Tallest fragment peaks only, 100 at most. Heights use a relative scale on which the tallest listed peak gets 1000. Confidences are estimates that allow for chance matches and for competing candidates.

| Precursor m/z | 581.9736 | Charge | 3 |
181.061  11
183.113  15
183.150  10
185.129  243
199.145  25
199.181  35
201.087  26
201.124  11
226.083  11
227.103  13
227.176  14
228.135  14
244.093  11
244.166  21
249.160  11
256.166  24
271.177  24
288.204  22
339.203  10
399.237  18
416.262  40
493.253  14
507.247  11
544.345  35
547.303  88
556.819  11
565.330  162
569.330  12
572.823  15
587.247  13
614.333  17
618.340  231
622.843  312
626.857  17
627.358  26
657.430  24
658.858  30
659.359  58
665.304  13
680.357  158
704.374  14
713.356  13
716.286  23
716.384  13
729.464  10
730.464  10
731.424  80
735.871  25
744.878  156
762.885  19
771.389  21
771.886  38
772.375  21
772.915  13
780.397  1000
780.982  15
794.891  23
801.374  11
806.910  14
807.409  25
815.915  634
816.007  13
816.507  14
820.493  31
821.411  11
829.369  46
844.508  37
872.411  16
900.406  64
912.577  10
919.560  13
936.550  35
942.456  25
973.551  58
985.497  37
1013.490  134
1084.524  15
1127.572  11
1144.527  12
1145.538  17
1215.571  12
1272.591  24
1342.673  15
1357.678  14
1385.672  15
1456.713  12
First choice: LAAEDDRELIAMQLR
Assignment confidence: firm
Chemical formula: C73H126N22O25S | Explained intensity: 80% | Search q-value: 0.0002 | Protein: Cell division protein FtsZ (ftsZ, Q8KGD8) | Taxon: Chlorobaculum tepidum | Neutral mass: 1742.899 Da | Order not shown by the fragments: L14-R15
Labelled peaks:
y2	288.20
y3	416.26
y4	547.30
y5	618.34
y6	731.42
y7	844.51
y8	973.55
y9(2+)	565.33
y10(2+)	622.84
y11(2+)	680.36
y12(2+)	744.88
y13(2+)	780.40
y14(2+)	815.92
b2	185.13
b3	256.17
b8	900.41
b9	1013.49
b9(2+)	507.25
b13	1456.71
y2-17	271.18
y3-17	399.24
y9-17(2+)	556.82
y10-17(2+)	614.33
y11-17	1342.67
y12-18(2+)	735.87
y13-18(2+)	771.39
y13-17(2+)	771.89
y14-18(2+)	806.91
y14-17(2+)	807.41
a8	872.41
a9	985.50
LI-28 internal	199.18
AE internal	201.09
LI internal	227.18

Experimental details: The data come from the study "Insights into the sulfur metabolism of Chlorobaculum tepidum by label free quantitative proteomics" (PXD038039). Sampled organism(s): Chlorobaculum tepidum TLS. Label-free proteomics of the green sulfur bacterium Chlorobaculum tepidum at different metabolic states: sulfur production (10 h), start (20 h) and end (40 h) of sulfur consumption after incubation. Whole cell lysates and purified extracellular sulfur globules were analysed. Enzyme: trypsin. Peptides were fragmented with HCD.